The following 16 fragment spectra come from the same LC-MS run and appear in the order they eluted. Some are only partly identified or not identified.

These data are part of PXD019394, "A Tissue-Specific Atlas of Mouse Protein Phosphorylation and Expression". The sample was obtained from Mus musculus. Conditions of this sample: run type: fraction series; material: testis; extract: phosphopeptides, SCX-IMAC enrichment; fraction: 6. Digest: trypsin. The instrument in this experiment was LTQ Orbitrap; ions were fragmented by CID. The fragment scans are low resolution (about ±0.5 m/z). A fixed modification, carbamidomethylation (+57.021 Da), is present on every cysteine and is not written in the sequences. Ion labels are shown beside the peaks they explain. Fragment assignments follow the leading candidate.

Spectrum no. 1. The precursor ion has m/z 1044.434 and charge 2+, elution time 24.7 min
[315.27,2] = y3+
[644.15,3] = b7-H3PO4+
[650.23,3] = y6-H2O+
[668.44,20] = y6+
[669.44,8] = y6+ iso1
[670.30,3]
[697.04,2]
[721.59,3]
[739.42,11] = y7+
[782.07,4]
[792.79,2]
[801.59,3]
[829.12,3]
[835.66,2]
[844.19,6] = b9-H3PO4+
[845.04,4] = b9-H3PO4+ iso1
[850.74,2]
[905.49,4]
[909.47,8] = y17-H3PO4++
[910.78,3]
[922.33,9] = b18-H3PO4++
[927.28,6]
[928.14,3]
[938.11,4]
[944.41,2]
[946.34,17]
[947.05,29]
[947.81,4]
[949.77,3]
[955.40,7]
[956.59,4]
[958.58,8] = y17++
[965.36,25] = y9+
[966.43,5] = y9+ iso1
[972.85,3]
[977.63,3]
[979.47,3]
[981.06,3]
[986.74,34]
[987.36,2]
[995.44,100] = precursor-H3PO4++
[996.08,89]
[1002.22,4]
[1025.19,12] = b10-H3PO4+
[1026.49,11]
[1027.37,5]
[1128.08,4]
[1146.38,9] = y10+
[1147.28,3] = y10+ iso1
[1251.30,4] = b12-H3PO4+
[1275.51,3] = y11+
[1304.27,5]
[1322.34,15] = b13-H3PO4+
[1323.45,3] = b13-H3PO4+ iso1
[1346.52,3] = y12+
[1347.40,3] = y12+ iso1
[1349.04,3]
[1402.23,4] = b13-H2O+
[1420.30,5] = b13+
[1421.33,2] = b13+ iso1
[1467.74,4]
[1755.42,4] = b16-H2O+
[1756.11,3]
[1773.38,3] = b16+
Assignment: TAS[Phospho]EGSEAET[Phospho]PEAPKQPAK [0.50] or TASEGS[Phospho]EAET[Phospho]PEAPKQPAK [0.45]
Organism: Mus musculus

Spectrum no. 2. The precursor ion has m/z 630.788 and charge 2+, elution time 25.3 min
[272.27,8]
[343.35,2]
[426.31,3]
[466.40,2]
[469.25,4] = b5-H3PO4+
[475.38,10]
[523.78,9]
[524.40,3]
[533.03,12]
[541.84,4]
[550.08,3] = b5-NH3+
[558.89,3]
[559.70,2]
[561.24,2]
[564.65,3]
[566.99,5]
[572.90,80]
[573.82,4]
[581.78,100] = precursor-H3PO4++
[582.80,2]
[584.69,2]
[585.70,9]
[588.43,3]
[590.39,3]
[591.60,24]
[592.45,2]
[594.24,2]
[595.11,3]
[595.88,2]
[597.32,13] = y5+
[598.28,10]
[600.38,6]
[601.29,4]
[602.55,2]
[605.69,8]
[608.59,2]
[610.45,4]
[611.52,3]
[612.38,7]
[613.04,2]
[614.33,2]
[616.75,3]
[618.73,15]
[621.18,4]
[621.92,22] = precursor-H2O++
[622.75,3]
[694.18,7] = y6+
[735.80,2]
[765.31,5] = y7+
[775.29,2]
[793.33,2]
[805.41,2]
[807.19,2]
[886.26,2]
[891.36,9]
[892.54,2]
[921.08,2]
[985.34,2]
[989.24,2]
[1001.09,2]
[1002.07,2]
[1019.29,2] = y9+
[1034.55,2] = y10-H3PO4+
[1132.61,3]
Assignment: KISS[Phospho]APSS[Phospho]PVK [0.55] or KIS[Phospho]SAPSS[Phospho]PVK [0.30] or KISS[Phospho]APS[Phospho]SPVK [0.10] or KIS[Phospho]SAPS[Phospho]SPVK [0.05]
Organism: Mus musculus

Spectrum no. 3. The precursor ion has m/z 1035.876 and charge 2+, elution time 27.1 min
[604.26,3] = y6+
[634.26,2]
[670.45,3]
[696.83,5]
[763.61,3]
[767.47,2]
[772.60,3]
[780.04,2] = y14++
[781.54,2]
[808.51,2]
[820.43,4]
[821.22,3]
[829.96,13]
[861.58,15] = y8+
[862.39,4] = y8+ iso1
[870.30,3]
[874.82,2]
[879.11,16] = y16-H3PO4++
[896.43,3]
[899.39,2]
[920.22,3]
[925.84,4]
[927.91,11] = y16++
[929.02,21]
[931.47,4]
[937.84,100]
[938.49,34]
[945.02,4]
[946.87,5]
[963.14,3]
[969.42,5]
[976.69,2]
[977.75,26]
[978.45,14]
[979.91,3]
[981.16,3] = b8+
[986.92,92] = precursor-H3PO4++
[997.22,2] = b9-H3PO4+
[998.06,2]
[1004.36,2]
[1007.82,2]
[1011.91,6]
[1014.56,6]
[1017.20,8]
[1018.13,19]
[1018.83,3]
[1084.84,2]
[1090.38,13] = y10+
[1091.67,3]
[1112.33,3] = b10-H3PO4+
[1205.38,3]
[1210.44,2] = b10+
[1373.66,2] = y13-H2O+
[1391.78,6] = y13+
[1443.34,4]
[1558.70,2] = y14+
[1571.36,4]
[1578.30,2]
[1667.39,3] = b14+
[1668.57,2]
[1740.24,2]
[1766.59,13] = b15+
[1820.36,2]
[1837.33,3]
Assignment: TDDT[Phospho]S[Phospho]GEDNDEKEAVASK [0.65] or T[Phospho]DDTS[Phospho]GEDNDEKEAVASK [0.35]
Organism: Mus musculus

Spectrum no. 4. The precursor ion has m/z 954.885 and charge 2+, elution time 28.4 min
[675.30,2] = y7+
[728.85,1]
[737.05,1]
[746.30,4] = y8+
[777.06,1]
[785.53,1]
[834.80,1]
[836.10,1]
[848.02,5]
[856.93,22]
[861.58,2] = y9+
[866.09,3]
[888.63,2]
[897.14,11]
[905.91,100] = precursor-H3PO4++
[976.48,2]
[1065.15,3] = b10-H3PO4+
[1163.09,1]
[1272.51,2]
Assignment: AAVLS[Phospho]DS[Phospho]EDDAGNASAKK [0.90]
Mods: phosphorylation on S5 and phosphorylation on S7 | Molecular formula: C70H119N21O37P2 | Organism: Mus musculus | Order not shown by the fragments: A1-D9, G12-K18

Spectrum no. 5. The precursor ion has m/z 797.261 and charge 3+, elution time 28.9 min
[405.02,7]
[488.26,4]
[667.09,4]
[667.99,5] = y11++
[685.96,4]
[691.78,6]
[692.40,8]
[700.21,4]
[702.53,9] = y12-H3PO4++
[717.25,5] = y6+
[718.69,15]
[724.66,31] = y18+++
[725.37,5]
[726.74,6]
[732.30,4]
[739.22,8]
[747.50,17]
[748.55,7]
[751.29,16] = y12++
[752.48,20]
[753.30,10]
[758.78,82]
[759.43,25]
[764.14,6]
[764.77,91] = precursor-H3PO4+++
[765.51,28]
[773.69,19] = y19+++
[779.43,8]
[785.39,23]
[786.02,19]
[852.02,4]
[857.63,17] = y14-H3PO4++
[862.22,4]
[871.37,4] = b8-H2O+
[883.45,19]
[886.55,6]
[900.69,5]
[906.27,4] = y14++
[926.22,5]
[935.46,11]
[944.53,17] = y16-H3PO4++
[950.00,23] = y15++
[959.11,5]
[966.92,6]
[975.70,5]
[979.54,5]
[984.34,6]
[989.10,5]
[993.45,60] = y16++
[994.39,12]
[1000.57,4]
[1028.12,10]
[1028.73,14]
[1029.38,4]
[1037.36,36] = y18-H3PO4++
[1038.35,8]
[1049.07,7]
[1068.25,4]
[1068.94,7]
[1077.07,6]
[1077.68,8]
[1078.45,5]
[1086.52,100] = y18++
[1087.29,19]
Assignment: AFGESST[Phospho]ES[Phospho]DEDEEEGCSHK [0.45] or AFGESS[Phospho]TES[Phospho]DEDEEEGCSHK [0.20] or AFGESST[Phospho]ESDEDEEEGCS[Phospho]HK [0.15]

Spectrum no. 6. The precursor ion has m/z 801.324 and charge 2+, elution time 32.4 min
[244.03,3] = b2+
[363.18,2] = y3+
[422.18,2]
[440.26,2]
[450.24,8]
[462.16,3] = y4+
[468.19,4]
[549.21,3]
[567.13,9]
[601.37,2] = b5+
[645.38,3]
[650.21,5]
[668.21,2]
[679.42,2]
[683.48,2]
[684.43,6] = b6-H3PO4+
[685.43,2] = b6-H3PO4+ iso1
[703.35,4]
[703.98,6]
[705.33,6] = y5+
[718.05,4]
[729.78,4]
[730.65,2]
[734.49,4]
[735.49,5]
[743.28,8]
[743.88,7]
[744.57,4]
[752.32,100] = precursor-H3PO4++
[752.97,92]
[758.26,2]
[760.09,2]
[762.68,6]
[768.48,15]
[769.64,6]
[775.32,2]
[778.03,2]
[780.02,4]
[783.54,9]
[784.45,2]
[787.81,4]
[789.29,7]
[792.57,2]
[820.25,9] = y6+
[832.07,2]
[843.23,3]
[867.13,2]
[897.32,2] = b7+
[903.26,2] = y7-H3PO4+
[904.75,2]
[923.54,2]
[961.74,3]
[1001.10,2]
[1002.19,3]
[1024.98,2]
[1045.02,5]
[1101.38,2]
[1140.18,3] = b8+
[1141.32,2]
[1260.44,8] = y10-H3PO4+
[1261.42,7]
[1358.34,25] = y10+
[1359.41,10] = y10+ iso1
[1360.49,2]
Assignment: SRPPYT[Phospho]DY[Phospho]VSTR [0.98]
Mods: phosphorylation on T6 and phosphorylation on Y8 | Molecular formula: C63H98N18O27P2 | Organism: Mus musculus | Order not shown by the fragments: S1-R2, P3-Y5, S10-R12

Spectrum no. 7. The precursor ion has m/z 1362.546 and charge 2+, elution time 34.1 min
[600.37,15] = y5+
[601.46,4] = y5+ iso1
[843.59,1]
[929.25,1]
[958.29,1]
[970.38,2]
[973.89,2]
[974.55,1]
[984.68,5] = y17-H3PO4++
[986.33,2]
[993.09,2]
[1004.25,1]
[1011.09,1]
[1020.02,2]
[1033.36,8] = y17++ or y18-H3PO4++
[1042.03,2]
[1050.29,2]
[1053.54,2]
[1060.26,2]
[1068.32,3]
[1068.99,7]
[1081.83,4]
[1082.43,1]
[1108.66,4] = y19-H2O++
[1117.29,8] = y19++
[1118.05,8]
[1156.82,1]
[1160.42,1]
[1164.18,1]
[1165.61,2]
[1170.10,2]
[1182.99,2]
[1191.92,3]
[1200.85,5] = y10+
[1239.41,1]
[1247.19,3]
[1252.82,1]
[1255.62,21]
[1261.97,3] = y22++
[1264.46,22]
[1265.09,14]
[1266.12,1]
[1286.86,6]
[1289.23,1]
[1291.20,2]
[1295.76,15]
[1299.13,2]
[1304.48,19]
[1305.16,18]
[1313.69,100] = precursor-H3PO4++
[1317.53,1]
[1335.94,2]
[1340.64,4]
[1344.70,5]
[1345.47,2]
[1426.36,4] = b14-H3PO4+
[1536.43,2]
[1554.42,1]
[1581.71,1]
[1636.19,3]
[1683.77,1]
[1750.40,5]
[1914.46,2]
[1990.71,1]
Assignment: SNSSDAPGEES[Phospho]S[Phospho]SETEKEIPVEQK [0.35] or SNSSDAPGEESS[Phospho]S[Phospho]ETEKEIPVEQK [0.25] or SNSSDAPGEES[Phospho]SS[Phospho]ETEKEIPVEQK [0.20]

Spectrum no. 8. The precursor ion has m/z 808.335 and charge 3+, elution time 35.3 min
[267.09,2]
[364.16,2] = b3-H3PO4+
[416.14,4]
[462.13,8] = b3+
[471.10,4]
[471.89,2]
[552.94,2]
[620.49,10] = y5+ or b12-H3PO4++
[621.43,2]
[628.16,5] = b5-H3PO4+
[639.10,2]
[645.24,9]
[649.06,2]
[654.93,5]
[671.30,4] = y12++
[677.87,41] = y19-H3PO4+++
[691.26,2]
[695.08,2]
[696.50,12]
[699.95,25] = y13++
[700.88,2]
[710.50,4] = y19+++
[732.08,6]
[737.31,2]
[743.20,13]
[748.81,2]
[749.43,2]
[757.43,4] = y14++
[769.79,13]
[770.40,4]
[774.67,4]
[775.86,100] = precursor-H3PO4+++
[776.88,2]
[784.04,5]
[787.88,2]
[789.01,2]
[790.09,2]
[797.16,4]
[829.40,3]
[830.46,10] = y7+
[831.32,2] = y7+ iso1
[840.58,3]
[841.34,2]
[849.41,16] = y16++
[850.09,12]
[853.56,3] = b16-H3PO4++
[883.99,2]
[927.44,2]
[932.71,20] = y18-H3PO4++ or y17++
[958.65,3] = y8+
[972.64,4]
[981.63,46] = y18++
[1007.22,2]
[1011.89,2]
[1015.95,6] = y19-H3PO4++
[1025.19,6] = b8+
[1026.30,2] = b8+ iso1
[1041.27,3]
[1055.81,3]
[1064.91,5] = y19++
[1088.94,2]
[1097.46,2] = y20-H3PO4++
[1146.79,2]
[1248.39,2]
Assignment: MYS[Phospho]PS[Phospho]PSDGPASQQPLPNHPR [0.98]
Mods: phosphorylation on S3 and phosphorylation on S5 | Molecular formula: C97H149N29O38P2S | Organism: Mus musculus | Order not shown by the fragments: M1-Y2, P4-S5, P6-S7, P10-Q13, P15-R21

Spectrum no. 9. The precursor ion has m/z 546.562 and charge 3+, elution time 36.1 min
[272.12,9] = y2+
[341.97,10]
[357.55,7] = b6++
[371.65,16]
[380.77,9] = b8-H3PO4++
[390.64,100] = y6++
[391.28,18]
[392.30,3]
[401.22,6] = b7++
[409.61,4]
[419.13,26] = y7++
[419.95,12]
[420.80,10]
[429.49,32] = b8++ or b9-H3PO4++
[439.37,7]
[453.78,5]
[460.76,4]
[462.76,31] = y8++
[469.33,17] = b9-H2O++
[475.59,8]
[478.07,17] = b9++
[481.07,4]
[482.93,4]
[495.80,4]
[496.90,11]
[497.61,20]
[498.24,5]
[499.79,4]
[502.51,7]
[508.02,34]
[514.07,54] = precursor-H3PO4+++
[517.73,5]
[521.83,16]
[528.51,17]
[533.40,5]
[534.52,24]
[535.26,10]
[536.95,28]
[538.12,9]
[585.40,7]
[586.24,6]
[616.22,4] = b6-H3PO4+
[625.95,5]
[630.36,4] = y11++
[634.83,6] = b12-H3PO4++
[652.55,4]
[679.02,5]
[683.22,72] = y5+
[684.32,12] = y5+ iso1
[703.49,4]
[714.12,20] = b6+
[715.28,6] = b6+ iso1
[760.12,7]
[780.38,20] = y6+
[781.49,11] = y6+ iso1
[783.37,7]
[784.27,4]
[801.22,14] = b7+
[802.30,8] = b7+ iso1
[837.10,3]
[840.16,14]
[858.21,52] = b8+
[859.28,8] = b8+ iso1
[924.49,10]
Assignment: KSYS[Phospho]PASGPPFS[Phospho]PR [0.75] or KS[Phospho]YSPASGPPFS[Phospho]PR [0.15] or KSY[Phospho]SPASGPPFS[Phospho]PR [0.10]
Organism: Mus musculus

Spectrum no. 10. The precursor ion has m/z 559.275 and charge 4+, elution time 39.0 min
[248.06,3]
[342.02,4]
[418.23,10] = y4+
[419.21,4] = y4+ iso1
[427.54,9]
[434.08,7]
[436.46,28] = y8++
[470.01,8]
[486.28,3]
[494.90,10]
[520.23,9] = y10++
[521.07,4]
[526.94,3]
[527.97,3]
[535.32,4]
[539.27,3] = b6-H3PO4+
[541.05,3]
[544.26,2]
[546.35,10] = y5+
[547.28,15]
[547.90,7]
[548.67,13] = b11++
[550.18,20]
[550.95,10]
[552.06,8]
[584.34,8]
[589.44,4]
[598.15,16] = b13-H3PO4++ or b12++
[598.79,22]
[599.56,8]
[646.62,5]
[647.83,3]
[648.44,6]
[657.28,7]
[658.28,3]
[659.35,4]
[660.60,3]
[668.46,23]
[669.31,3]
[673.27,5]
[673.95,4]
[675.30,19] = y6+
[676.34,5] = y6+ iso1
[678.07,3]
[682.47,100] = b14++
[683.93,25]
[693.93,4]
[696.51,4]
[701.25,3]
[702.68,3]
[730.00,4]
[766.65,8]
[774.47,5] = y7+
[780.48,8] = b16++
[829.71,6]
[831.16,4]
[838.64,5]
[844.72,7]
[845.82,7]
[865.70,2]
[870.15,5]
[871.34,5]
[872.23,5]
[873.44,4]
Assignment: S[Phospho]ETAPAASSTLVPAPVEKPSSK [0.30] or SETAPAAS[Phospho]STLVPAPVEKPSSK [0.25] or SETAPAASS[Phospho]TLVPAPVEKPSSK [0.15] or SET[Phospho]APAASSTLVPAPVEKPSSK [0.10]

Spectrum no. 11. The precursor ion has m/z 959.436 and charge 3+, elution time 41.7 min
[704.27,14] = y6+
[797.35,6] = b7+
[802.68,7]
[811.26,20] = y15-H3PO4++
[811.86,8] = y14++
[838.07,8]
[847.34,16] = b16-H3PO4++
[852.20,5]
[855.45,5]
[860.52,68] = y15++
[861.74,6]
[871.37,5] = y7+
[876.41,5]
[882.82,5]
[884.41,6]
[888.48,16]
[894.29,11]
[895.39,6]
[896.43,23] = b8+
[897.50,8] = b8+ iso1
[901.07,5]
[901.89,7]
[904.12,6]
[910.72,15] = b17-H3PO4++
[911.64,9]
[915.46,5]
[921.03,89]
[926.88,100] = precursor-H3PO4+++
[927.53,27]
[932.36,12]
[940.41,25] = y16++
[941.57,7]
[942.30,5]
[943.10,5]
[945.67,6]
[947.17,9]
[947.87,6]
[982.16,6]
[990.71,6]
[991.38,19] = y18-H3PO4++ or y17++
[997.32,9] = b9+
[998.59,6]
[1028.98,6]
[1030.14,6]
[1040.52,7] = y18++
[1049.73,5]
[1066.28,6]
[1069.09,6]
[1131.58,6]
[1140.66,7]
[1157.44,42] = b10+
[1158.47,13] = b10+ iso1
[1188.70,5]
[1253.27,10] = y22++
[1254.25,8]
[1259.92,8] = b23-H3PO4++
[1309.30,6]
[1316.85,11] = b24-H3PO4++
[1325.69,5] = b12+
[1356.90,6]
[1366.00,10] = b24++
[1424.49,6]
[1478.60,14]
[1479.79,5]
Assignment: LTRPESLVTCPAQGS[Phospho]LQSS[Phospho]PAM[Oxidation]EIK [0.75] or LTRPESLVTCPAQGSLQS[Phospho]S[Phospho]PAM[Oxidation]EIK [0.20]
Organism: Mus musculus

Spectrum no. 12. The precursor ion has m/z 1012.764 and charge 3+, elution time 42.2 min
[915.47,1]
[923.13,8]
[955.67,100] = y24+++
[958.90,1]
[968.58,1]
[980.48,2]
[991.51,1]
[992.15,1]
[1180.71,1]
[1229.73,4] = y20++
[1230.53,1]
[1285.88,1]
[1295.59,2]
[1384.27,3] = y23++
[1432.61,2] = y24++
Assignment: TAPPVLPTGY[Phospho]DSEEEEESRPMSYDEK [0.30] or TAPPVLPT[Phospho]GYDSEEEEESRPMSYDEK [0.25] or TAPPVLPTGYDSEEEEESRPMS[Phospho]YDEK [0.10] or TAPPVLPTGYDSEEEEES[Phospho]RPMSYDEK [0.10]

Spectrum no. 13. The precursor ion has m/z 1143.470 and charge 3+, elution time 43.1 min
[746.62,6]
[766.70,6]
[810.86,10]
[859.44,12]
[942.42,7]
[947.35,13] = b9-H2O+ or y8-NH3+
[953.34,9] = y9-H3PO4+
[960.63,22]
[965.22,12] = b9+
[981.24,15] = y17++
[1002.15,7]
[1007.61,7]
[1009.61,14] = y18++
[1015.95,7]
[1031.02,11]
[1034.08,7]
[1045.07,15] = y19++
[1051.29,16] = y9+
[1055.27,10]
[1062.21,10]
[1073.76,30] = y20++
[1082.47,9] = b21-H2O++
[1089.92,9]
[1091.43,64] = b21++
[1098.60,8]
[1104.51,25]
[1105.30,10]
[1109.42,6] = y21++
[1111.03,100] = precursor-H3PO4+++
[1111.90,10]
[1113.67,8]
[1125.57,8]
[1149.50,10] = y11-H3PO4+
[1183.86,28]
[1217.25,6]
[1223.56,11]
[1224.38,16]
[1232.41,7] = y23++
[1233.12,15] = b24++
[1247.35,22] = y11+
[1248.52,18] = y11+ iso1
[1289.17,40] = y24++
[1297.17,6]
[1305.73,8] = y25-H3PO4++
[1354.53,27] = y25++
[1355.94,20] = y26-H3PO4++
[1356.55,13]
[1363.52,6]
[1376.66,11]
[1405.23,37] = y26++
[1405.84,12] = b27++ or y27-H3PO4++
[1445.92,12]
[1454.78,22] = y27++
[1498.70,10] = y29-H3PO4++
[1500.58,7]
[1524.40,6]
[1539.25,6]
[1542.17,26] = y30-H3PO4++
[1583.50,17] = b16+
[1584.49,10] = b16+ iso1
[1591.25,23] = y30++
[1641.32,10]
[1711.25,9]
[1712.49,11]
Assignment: SCSGEVTMLCSAGAGDKPEEDPVSSEES[Phospho]TGFK [0.35] or SCSGEVTMLCSAGAGDKPEEDPVSS[Phospho]EESTGFK [0.30] or SCSGEVTMLCSAGAGDKPEEDPVSSEEST[Phospho]GFK [0.15] or SCSGEVTMLCSAGAGDKPEEDPVS[Phospho]SEESTGFK [0.15]
Organism: Mus musculus

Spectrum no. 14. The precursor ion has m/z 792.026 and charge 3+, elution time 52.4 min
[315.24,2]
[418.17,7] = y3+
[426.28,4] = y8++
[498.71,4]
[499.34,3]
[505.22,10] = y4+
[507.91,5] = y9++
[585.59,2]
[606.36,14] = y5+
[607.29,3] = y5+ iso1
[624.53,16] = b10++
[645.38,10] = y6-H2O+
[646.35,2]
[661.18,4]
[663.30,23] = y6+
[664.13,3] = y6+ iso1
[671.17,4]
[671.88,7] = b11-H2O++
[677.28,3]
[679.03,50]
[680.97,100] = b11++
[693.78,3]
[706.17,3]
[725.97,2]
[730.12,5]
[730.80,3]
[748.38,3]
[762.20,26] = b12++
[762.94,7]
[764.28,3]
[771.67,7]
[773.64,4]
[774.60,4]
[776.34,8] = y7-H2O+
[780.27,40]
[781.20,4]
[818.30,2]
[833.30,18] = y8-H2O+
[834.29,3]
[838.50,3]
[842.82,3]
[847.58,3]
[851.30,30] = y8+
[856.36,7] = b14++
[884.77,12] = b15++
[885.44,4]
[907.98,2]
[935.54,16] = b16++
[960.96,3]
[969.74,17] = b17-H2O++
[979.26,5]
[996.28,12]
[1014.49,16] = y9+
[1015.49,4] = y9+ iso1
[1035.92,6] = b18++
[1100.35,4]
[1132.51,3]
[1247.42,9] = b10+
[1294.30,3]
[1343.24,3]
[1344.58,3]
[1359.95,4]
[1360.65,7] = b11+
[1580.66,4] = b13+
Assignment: LPCVFICENNLYGMGTSNER [0.90]
Mods: only the fixed ones | Molecular formula: C100H156N28O33S3 | Organism: Mus musculus | Order not shown by the fragments: L1-N10, E19-R20

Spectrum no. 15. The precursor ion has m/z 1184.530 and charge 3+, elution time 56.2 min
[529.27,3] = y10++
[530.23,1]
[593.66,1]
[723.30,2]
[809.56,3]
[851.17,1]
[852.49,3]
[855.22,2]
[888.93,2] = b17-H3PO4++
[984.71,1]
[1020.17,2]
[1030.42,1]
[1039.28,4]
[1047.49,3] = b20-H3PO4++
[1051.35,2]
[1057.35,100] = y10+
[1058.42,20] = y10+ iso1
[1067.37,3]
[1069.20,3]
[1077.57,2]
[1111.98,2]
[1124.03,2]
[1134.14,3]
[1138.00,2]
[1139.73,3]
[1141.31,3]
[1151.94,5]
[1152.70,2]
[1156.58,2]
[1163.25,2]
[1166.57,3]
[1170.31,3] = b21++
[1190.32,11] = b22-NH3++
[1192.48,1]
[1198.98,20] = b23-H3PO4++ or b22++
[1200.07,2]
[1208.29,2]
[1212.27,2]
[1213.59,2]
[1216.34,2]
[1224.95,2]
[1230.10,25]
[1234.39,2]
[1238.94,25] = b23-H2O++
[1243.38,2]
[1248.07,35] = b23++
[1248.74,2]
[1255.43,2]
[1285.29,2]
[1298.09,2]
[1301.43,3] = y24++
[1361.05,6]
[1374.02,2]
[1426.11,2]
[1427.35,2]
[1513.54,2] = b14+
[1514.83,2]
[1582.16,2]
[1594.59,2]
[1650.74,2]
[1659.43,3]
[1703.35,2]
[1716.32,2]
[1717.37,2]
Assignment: KVS[Phospho]GPDSSLDSSWSPTYSVMFGVPPGPTNEMSK [0.20] or KVSGPDS[Phospho]SLDSSWSPTYSVMFGVPPGPTNEMSK [0.20] or KVSGPDSS[Phospho]LDSSWSPTYSVMFGVPPGPTNEMSK [0.15] or KVSGPDSSLDS[Phospho]SWSPTYSVMFGVPPGPTNEMSK [0.10]

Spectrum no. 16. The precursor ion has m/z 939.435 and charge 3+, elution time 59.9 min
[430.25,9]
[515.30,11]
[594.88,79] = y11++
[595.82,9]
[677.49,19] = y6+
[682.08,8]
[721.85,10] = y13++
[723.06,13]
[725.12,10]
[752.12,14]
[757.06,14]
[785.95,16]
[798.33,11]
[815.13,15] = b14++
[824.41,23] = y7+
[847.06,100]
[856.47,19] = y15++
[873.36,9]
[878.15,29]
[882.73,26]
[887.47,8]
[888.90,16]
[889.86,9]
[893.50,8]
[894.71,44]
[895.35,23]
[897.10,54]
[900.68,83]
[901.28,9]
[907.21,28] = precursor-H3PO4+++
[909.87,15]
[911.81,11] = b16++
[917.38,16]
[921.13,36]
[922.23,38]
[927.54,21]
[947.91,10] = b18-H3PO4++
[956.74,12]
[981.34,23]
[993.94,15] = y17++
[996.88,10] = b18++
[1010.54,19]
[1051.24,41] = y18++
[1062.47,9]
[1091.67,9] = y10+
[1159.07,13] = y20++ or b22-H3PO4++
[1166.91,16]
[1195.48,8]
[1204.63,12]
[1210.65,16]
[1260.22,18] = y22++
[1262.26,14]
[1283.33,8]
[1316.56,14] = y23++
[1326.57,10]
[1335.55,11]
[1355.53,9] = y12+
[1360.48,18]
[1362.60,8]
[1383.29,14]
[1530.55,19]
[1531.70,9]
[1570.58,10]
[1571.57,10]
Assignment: ALLDSSENCDRLSS[Phospho]PPGLFGAFNIR [0.70] or ALLDSSENCDRLS[Phospho]SPPGLFGAFNIR [0.20]
Organism: Mus musculus